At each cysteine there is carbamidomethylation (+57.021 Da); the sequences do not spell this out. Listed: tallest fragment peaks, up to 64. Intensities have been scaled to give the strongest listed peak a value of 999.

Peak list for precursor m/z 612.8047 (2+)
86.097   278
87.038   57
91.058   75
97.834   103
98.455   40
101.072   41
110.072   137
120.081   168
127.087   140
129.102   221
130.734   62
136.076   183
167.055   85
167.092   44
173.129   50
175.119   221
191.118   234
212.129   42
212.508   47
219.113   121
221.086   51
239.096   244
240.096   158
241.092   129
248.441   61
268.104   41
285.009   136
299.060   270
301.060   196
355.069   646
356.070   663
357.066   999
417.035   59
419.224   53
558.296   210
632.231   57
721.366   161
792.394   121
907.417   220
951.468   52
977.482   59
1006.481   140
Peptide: AFVDAYPNTAR
Confidence: 99%
Modifications: none | Elemental formula: C55H81N15O17 | Intensity explained: 25% | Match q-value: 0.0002 | Stretches of unproven order: A1-F2, P7-A10
Assignments: 120.081 (Imm-F); 136.076 (Imm-Y); 175.119 (y1); 191.118 (a2); 219.113 (b2); 558.296 (y5); 721.366 (y6); 792.394 (y7); 907.417 (y8); 1006.481 (y9)

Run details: The sample under study is from Pseudomonas aeruginosa BWHPSA046. The peptides come from proteins digested with trypsin. Acquisition was done on Q Exactive Plus. Processing: isotope clusters collapsed and converted to charge 1; other peaks left as measured.